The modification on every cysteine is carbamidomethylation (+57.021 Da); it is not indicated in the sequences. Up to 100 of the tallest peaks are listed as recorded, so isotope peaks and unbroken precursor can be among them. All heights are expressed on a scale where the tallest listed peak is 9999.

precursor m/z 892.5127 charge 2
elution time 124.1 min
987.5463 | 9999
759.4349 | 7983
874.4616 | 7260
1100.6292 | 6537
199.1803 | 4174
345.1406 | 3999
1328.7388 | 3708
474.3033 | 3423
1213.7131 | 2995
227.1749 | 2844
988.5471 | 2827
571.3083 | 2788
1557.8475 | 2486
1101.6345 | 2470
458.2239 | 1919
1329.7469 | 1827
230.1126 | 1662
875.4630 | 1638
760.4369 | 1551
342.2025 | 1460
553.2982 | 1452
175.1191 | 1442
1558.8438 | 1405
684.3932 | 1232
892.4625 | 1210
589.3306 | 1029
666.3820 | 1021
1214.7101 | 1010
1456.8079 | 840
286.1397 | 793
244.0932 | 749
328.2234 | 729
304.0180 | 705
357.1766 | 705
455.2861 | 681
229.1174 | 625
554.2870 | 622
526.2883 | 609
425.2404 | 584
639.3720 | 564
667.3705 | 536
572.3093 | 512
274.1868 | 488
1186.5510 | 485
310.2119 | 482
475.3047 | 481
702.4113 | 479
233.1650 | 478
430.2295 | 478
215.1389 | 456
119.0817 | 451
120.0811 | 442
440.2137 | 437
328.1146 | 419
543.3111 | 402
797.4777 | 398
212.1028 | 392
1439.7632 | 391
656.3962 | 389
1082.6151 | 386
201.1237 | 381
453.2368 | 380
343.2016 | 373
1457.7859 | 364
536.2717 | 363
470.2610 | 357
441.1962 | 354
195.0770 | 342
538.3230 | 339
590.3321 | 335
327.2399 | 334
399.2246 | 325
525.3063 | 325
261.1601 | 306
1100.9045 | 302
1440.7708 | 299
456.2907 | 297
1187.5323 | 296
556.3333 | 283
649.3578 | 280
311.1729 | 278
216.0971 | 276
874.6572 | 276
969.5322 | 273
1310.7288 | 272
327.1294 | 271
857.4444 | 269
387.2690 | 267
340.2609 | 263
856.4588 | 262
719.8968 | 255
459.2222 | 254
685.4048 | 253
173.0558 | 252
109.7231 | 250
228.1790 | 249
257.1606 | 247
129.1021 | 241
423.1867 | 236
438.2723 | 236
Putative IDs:
1) IITQDLLLN(deam)GLDSIVR [firm]
Formula: C79H138N20O26 | Monoisotopic mass: 1783.0091 Da | Precursor mass error: +1.0 ppm | Share of listed intensity explained: 88% | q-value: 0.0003 | Taxon: Helicobacter cinaedi
Fragment annotation: 173.0558 [N(deam)G internal], 175.1191 [y1], 199.1803 [a2], 201.1237 [SI internal], 212.1028 [TQ-H2O internal], 215.1389 [IT internal], 216.0971 [QD-CO internal], 227.1749 [b2], 228.1790 [b2 isotope], 229.1174 [DL internal], 230.1126 [TQ internal], 244.0932 [QD internal], 257.1606 [y2-NH3], 274.1868 [y2], 286.1397 [LN(deam)G internal], 310.2119 [b3-H2O], 327.1294 [TQD-H2O internal], 328.2234 [b3], 340.2609 [LLL internal], 342.2025 [DLL internal], 345.1406 [TQD internal], 357.1766 [QDL internal], 387.2690 [y3], 399.2246 [LLN(deam)G internal], 438.2723 [b4-H2O], 455.2861 [DLLL internal], 456.2907 [y4-H2O], 458.2239 [ITQD internal], 470.2610 [QDLL internal], 474.3033 [y4], 475.3047 [y4 isotope], 543.3111 [a5], 553.2982 [b5-H2O], 554.2870 [b5-NH3], 571.3083 [b5], 572.3093 [b5 isotope], 589.3306 [y5], 590.3321 [y5 isotope], 656.3962 [a6], 666.3820 [b6-H2O], 667.3705 [b6-NH3], 684.3932 [b6], 702.4113 [y6], 719.8968 [y13-H2O^2], 759.4349 [y7], 760.4369 [y7 isotope], 797.4777 [b7], 856.4588 [y8-H2O], 857.4444 [y8-NH3], 874.4616 [y8], 875.4630 [y8 isotope], 969.5322 [y9-H2O], 987.5463 [y9], 988.5471 [y9 isotope], 1082.6151 [b10], 1100.6292 [y10], 1101.6345 [y10 isotope], 1213.7131 [y11], 1214.7101 [y11 isotope], 1310.7288 [b12], 1328.7388 [y12], 1329.7469 [y12 isotope], 1439.7632 [y13-NH3], 1440.7708 [y13-NH3 isotope], 1456.8079 [y13], 1557.8475 [y14], 1558.8438 [y14 isotope]

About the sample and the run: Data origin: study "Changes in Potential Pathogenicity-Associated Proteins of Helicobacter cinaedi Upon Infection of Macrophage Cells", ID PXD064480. This one is from Helicobacter cinaedi CCUG 18818 = ATCC BAA-847. Sample details: strain: ATCC BAA-847. Digestion enzyme: trypsin. Measured on Q Exactive HF.